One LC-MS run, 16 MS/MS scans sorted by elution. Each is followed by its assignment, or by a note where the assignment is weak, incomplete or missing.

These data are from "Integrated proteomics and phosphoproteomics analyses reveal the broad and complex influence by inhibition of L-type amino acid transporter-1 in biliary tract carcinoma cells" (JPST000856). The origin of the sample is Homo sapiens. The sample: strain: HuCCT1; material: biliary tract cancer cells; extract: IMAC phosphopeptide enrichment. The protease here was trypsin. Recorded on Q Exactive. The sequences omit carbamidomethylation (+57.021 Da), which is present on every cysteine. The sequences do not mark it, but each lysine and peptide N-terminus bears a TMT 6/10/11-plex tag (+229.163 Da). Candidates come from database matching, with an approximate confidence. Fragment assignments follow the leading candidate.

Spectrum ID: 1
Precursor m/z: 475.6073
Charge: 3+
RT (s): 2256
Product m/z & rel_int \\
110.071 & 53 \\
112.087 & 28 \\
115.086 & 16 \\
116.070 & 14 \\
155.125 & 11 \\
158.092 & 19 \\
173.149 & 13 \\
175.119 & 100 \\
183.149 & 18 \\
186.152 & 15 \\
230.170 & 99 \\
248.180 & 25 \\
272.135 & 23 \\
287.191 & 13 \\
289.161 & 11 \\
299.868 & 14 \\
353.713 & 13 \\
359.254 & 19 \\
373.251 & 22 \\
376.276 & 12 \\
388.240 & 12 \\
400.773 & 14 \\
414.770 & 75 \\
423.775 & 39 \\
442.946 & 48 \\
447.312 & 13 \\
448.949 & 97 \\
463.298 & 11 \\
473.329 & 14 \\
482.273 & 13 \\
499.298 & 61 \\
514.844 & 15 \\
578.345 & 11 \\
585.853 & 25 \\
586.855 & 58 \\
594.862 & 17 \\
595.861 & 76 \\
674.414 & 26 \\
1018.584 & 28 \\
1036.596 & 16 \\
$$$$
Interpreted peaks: y1 175.119; y2 289.161; y4 499.298; b1 287.191; b2 388.240; b3^2+ 373.251; y1-17 158.092; y2-17 272.135; y4-17 482.273; b4-98^2+ 414.770; b5-98^2+ 463.298; precursor-98^3+ 442.946; immonium R-17 112.087; tag ion 230.170
First choice: GTKT(ph)PINR
Estimated confidence: confident, 99%
Precursor error: +3.3 ppm
Explained intensity: 44%
Observed mass: 1423.800 Da
Order not shown by the fragments: P5-I6

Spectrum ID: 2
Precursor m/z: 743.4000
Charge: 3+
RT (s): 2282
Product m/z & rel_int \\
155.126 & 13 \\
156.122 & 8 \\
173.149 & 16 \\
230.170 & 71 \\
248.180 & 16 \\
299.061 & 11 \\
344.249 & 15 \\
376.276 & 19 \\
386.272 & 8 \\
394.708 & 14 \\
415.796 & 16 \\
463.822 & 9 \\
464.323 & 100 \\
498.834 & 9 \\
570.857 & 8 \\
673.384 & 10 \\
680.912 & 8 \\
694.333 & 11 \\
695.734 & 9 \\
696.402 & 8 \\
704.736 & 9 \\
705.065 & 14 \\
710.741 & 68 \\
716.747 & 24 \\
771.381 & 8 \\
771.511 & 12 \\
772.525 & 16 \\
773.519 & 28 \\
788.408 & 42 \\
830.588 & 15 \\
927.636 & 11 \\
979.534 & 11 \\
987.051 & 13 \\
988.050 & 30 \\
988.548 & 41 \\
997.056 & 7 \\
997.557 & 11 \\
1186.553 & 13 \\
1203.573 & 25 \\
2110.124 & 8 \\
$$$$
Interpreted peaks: y1 376.276; y3 830.588; y3^2+ 415.796; y4 927.636; y4^2+ 464.323; b1 386.272; b4 673.384; b5 788.408; b5^2+ 394.708; y5-98^2+ 498.834; y7-98^2+ 570.857; b5-17 771.381; b10-98 1203.573; precursor-98^3+ 710.741; tag ion 230.170
First choice: RASEDTTSGS(ph)PPKK
Estimated confidence: fairly confident, 95%
Precursor error: -1.6 ppm
Explained intensity: 54%
Observed mass: 2227.178 Da
Order not shown by the fragments: A2-E4, T6-S10, P12-K13

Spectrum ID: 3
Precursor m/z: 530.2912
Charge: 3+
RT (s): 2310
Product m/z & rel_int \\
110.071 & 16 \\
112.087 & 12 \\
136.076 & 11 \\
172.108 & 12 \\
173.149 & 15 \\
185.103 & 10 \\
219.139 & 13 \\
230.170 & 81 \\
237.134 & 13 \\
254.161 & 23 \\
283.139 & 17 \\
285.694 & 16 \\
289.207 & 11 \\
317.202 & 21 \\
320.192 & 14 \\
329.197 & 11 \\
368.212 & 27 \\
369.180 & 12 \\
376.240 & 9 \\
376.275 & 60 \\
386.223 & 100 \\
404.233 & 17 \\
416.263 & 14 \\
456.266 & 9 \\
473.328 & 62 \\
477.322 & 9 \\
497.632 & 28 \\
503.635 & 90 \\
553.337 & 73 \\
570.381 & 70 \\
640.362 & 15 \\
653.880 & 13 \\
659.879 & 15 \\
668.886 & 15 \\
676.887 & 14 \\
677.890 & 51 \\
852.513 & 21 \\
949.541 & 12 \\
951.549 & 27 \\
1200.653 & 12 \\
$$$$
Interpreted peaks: y1 376.275; y2 473.328; y3 570.381; y3^2+ 285.694; y6 852.513; y8^2+ 553.337; b1 317.202; b4^2+ 369.180; b2-98 386.223; b4-98^2+ 320.192; a1 289.207; precursor-98^3+ 497.632; internal PR 254.161; internal PGQ 283.139; immonium R-17 112.087; tag ion 230.170
First choice: SS(ph)PRPGQPPK
Estimated confidence: confident, 99%
Precursor error: -1.4 ppm
Explained intensity: 58%
Observed mass: 1587.852 Da
Order not shown by the fragments: P3-R4, P5-Q7

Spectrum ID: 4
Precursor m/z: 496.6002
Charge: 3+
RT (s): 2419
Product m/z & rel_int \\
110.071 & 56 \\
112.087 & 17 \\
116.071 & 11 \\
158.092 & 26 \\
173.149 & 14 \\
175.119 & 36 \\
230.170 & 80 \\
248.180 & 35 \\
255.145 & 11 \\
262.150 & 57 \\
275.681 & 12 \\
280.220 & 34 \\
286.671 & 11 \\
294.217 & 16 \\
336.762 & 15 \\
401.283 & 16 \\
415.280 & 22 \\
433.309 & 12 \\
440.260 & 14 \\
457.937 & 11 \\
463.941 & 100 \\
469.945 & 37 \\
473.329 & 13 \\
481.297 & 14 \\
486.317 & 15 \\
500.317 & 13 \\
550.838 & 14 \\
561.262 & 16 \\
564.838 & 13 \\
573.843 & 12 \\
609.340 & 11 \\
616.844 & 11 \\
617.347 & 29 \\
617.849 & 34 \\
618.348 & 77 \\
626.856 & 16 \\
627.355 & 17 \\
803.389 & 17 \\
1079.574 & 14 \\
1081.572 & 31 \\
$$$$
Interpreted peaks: y1 175.119; y2 262.150; b1^2+ 294.217; b3^2+ 415.280; y1-17 158.092; y5-98 561.262; y7-98 803.389; b5-18 1079.574; b5-98^2+ 500.317; b6-98^2+ 564.838; precursor-98^3+ 463.941; immonium R-17 112.087; tag ion 230.170
First choice: KLEST(ph)ESR
Estimated confidence: leaning, 65%
Runners-up: KLES(ph)TESR - doubtful, 30%
The site of the modification is ambiguous.
Observed mass: 1486.779 Da

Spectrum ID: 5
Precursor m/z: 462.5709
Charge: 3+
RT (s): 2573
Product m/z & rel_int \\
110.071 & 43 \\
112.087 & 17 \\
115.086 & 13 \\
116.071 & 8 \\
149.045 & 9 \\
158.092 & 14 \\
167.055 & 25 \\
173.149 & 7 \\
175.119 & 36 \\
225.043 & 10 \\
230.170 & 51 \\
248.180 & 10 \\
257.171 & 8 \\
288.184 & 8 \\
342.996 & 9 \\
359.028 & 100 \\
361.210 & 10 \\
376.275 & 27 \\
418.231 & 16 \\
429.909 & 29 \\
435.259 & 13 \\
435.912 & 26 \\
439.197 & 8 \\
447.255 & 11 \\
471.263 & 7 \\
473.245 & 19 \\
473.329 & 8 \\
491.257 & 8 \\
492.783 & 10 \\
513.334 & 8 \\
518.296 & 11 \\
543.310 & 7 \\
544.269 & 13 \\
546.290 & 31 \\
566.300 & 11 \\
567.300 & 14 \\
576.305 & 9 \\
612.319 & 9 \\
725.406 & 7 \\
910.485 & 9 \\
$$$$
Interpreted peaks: y1 175.119; b1 361.210; b2 418.231; b3 546.290; y1-17 158.092; y5-98 473.245; b7-98^2+ 471.263; a3 518.296; precursor-98^3+ 429.909; immonium R-17 112.087; tag ion 230.170
First choice: MGQLRGS(ph)ATR
Estimated confidence: fairly confident, 85%
Runners-up: MGQLRGSAT(ph)R - doubtful, 15%
The site of the modification is ambiguous.
Precursor error: +4.3 ppm
Explained intensity: 35%
Observed mass: 1384.691 Da
Order not shown by the fragments: L4-T9

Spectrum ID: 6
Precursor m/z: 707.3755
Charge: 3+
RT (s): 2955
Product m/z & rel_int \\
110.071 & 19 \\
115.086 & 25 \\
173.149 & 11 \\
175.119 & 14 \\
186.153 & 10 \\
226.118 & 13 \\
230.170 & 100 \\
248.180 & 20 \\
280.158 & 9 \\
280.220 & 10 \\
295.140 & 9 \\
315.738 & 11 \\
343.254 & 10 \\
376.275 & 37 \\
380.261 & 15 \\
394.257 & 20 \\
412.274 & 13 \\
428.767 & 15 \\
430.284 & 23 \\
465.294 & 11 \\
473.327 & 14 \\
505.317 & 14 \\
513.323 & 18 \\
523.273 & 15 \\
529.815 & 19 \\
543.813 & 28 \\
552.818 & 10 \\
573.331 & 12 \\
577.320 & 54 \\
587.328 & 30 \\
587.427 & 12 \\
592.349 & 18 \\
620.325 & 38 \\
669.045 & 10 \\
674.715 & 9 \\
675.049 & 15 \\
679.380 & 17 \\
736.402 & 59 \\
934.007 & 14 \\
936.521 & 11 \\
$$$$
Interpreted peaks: y1 376.275; y2 505.317; y3 592.349; y4 679.380; y5 736.402; y7 936.521; b1 587.427; b3^2+ 394.257; b4-98^2+ 428.767; b6-98^2+ 543.813; b7-98^2+ 587.328; precursor-98^3+ 674.715; tag ion 230.170; precursor-98^3+ iso1 675.049
First choice: KAES(ph)TESIGSSEK
Estimated confidence: fairly confident, 95%
Precursor error: +1.3 ppm
Explained intensity: 47%
Observed mass: 2119.105 Da
Order not shown by the fragments: A2-E3, S4-E6, S7-I8

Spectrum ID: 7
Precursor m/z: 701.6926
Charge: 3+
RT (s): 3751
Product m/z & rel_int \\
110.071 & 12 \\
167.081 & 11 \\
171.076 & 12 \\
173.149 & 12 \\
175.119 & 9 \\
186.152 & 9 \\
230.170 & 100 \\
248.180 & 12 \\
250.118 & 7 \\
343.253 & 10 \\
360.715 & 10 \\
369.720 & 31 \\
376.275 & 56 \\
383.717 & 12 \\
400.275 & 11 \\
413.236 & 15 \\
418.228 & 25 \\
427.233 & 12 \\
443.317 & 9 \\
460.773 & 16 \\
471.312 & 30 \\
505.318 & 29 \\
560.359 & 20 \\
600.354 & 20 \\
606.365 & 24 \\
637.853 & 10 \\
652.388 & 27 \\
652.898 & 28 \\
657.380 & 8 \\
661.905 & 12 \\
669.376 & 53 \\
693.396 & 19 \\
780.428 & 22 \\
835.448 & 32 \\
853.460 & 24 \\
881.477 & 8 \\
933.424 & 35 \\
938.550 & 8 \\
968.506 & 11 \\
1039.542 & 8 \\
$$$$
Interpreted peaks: y1 376.275; y2 505.318; y3 606.365; y4 693.396; y5 780.428; y6 881.477; y7 968.506; y8 1039.542; b1 343.253; b2 400.275; b3 471.312; b4 600.354; b5-98 669.376; b7-98 853.460; b7-18 933.424; a3 443.317; tag ion 230.170
First choice: LGAES(ph)PSIASTSSTEK
Estimated confidence: confident, 99%
Precursor error: +0.5 ppm
Explained intensity: 57%
Observed mass: 2102.056 Da
Order not shown by the fragments: S5-I8

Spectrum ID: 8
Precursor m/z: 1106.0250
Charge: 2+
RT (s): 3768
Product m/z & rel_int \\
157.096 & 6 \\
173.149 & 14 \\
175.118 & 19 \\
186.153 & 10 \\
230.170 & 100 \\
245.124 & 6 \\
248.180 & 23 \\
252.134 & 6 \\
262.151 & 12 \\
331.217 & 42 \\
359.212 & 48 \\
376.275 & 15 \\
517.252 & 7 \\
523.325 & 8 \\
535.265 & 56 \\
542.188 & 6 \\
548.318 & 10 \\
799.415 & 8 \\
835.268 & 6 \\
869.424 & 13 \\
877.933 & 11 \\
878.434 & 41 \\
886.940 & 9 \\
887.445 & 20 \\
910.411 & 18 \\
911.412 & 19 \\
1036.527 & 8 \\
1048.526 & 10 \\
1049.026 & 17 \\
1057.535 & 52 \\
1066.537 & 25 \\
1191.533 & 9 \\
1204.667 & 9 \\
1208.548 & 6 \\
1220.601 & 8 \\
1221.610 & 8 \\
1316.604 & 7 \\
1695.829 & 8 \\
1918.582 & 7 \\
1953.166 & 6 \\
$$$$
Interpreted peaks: y1 175.118; y2 262.151; y4 535.265; y7 910.411; b1 359.212; y2-17 245.124; y4-18 517.252; y15-98^2+ 877.933; a1 331.217; tag ion 230.170; y7 iso1 911.412
First choice: EPPT(ph)IRPNSPYDLCSR
Estimated confidence: tentative, 55%
Runners-up: EPPTIRPNS(ph)PYDLCSR - doubtful, 35%
The site of the modification is ambiguous.
Observed mass: 2210.035 Da

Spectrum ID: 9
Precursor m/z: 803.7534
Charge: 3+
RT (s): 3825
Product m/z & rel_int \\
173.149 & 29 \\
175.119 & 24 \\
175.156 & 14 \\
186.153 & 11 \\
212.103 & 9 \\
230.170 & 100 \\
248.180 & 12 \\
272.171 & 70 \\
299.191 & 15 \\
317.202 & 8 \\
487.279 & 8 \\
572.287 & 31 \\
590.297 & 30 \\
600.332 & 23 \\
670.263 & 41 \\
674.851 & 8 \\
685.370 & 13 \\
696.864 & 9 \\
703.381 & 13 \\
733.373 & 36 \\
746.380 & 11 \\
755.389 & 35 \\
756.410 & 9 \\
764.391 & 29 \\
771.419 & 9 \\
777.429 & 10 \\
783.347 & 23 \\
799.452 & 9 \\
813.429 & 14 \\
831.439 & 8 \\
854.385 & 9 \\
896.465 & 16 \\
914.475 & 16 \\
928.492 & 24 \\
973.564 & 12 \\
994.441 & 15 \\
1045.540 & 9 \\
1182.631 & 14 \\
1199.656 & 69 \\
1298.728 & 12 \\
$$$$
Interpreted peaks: y1 175.119; y2 272.171; y6 973.564; y6^2+ 487.279; y8 1199.656; y8^2+ 600.332; y9 1298.728; b1 317.202; b4 670.263; b5 783.347; b6 854.385; y8-17 1182.631; b4-98 572.287; b5-98 685.370; b6-98 756.410; b7-98 813.429; b8-98 914.475; b8-18 994.441; internal PETNK 799.452; internal PETNKE 928.492; tag ion 230.170
First choice: ST(ph)GDIAGTVVPETNKEPR
Estimated confidence: leaning, 75%
Runners-up: S(ph)TGDIAGTVVPETNKEPR - doubtful, 25%
The site of the modification is ambiguous.
Observed mass: 2408.238 Da

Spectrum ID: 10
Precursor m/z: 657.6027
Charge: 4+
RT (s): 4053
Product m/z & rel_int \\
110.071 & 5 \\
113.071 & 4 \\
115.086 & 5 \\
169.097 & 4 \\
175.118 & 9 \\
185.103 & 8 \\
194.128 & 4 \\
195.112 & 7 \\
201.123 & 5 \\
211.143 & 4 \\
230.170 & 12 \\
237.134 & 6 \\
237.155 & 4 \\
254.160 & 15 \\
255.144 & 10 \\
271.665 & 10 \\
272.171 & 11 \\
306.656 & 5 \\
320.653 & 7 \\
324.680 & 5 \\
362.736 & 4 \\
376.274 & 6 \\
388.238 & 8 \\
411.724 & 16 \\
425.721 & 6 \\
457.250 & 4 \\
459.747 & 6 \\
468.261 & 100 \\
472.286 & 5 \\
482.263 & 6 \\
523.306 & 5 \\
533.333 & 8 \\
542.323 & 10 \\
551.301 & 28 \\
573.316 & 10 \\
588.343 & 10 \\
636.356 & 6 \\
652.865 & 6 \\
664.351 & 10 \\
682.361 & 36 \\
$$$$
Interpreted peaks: y1 175.118; y2 272.171; y4 457.250; y6 682.361; y8^2+ 468.261; b2^2+ 237.155; b3^2+ 320.653; b5^2+ 425.721; b6^2+ 482.263; y2-18 254.160; y2-17 255.144; y8-17^2+ 459.747; b3-98 542.323; b3-98^2+ 271.665; b8-98^2+ 533.333; b8-18^2+ 573.316; internal VT 201.123; internal PL 211.143; internal PRPQGQ 664.351; tag ion 230.170
First choice: SRS(ph)PLLVTVVESDPRPQGQPR
Estimated confidence: fairly confident, 95%
Precursor error: +0.8 ppm
Explained intensity: 66%
Observed mass: 2626.382 Da
Order not shown by the fragments: S1-R2, P4-L5, V7-D13, P14-R15, P16-Q17, G18-Q19

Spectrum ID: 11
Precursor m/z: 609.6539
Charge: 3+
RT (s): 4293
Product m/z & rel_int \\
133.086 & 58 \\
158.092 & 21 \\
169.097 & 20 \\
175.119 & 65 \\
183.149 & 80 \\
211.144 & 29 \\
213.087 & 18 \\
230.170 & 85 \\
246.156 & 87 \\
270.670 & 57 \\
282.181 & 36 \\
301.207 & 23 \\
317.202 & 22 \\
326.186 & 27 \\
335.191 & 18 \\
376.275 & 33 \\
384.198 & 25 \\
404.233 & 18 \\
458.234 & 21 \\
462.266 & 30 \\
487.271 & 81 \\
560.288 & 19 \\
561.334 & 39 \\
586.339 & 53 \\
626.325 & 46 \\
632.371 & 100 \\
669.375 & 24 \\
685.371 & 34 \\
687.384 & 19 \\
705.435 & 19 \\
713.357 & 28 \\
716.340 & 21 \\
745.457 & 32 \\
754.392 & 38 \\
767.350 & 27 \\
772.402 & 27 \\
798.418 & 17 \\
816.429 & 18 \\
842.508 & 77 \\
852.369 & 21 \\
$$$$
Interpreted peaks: y1 175.119; y4 462.266; y5 561.334; y6 632.371; y7 745.457; y8 842.508; b1 317.202; b2 404.233; y1-17 158.092; b3-98 487.271; b4-98 586.339; b5-98 687.384; b5-18 767.350; b6-98 816.429; internal API 282.181; tag ion 230.170
First choice: SST(ph)VTEAPIAVVTSR
Estimated confidence: fairly confident, 90%
Precursor error: +0.5 ppm
Explained intensity: 48%
Observed mass: 1825.940 Da
Order not shown by the fragments: T3-A7, V12-S14

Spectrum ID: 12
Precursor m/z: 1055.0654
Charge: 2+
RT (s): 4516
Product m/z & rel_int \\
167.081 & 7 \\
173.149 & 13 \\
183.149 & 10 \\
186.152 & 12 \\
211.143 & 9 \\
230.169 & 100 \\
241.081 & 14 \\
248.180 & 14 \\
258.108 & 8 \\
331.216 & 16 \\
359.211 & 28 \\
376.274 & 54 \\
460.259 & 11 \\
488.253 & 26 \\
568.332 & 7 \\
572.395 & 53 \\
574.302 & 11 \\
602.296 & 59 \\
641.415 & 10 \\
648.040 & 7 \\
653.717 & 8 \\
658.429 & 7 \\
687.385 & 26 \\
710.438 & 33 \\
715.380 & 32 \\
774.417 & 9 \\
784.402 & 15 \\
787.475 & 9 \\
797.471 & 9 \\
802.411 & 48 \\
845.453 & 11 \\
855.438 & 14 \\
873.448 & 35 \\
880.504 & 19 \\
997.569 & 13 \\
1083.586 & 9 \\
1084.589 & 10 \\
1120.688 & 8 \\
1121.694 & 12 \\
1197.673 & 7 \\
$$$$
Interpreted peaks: y1 376.274; y3 572.395; b1 359.211; b2 488.253; b3 602.296; b4 715.380; b5 802.411; b6 873.448; b8 1083.586; y4-98 641.415; b5-18 784.402; b6-18 855.438; a1 331.216; a2 460.259; a3 574.302; a4 687.385; a5 774.417; a6 845.453; internal PL-28 183.149; internal PL 211.143; tag ion 230.169; b8 iso1 1084.589
First choice: EENISAPLISSS(ph)PVK
Estimated confidence: fairly confident, 85%
Runners-up: EENISAPLIS(ph)SSPVK - doubtful, 10%; EENISAPLISS(ph)SPVK - doubtful, 5%
The site of the modification is ambiguous.
Precursor error: -0.5 ppm
Explained intensity: 74%
Observed mass: 2108.116 Da
Order not shown by the fragments: P7-L8, I9-S12, P13-V14

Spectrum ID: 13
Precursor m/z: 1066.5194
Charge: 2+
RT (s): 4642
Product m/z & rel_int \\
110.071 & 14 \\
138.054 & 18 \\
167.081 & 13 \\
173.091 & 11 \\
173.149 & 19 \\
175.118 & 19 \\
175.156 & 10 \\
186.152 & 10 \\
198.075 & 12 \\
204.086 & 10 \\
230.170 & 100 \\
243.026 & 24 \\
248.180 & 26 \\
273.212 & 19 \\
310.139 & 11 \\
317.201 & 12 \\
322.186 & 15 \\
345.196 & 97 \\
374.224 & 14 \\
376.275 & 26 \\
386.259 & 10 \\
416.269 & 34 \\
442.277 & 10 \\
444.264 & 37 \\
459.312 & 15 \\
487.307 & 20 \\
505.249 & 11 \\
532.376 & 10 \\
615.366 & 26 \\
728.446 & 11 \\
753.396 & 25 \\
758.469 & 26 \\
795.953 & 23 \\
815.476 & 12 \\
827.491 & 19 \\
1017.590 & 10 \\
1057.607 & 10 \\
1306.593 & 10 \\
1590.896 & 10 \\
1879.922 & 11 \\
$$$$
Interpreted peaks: y1 175.118; y2 322.186; b1 317.201; b2 374.224; b3 487.307; b4 615.366; b5 728.446; b6 815.476; b8 1057.607; y4-98 505.249; y12-98 1306.593; a3 459.312; tag ion 230.170
First choice: SGLQLSLEQGTGENS(ph)FR
Estimated confidence: fairly confident, 95%
Precursor error: +4.4 ppm
Explained intensity: 34%
Observed mass: 2131.024 Da
Order not shown by the fragments: L7-E8, Q9-S15

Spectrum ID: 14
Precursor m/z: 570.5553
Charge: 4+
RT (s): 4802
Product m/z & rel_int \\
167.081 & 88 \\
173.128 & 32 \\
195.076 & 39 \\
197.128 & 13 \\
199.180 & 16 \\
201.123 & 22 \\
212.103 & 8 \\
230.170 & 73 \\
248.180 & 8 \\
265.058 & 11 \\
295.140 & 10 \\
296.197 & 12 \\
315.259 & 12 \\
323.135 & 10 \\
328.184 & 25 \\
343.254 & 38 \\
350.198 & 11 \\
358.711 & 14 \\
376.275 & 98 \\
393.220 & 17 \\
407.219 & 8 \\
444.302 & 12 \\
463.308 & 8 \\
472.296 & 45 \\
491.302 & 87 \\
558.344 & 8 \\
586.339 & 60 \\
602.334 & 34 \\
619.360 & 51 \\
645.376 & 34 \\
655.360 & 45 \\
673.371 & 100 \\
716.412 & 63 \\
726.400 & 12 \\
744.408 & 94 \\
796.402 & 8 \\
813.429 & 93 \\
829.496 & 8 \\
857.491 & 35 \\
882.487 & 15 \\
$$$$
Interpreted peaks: y1 376.275; y2 491.302; y3 619.360; y4 716.412; y4^2+ 358.711; b1 343.254; b2 472.296; b3 586.339; b4 673.371; b5 744.408; b6 857.491; y3-17 602.334; y4-17^2+ 350.198; y5-98^2+ 393.220; y6-98 882.487; b4-18 655.360; b5-18 726.400; a1 315.259; a2 444.302; a3 558.344; a4 645.376; a6 829.496; internal TV-28 173.128; internal TV 201.123; internal PS(ph) 265.058; tag ion 230.170
First choice: LENSALLTVEPS(ph)PQDK
Estimated confidence: confident, 98%
Precursor error: +2.5 ppm
Explained intensity: 75%
Observed mass: 2278.192 Da
Order not shown by the fragments: L7-S12

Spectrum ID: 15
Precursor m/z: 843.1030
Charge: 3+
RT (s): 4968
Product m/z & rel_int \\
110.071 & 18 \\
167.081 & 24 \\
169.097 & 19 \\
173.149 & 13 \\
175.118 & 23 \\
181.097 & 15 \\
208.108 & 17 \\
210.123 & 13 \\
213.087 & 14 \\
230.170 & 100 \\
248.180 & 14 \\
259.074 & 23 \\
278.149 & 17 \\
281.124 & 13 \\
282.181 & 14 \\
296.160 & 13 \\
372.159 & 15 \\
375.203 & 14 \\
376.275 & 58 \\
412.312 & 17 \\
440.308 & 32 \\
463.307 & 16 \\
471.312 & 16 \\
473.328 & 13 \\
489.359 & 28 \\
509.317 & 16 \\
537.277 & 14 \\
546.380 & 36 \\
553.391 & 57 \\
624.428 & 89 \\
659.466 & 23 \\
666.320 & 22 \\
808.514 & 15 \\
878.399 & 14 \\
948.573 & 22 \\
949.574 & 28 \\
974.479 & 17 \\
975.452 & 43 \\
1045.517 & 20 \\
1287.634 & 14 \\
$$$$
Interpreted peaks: y1 376.275; y2 489.359; y3 546.380; y4 659.466; b2 471.312; b6 974.479; b7 1045.517; tag ion 230.170
First choice: QLMEQDASSS(ph)PSAQVIGLK
Estimated confidence: tentative, 55%
Runners-up: QLMEQDASSSPS(ph)AQVIGLK - doubtful, 10%; QLMEQDAS(ph)SSPSAQVIGLK - doubtful, 10%; QLMEQDASS(ph)SPSAQVIGLK - doubtful, 10%
The site of the modification is ambiguous.
Observed mass: 2526.287 Da

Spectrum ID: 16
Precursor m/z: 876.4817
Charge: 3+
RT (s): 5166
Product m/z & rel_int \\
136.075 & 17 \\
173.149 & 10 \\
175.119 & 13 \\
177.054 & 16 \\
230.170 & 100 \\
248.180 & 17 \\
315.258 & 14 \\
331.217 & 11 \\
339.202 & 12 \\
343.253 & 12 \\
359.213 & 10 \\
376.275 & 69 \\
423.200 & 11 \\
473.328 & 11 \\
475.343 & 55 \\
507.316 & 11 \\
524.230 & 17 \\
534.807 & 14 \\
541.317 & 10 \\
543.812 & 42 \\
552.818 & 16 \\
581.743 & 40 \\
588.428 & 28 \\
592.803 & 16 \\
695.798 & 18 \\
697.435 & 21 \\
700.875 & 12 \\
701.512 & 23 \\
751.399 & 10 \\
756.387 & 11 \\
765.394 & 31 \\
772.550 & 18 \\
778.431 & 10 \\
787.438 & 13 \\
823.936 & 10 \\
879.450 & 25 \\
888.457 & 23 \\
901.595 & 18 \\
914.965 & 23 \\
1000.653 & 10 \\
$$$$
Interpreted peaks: y1 376.275; y2 475.343; y3 588.428; y4 701.512; y5 772.550; y6 901.595; y7 1000.653; b1 359.213; b6^2+ 592.803; b6-98^2+ 543.812; b9-98^2+ 700.875; b10-98^2+ 765.394; b12-98^2+ 879.450; b13-98^2+ 914.965; a1 331.217; tag ion 230.170
First choice: ES(ph)SKVDANEEVEALIVK
Estimated confidence: tentative, 45%
Runners-up: ESS(ph)KVDANEEVEALIVK - tentative, 45%
The site of the modification is ambiguous.
Observed mass: 2626.423 Da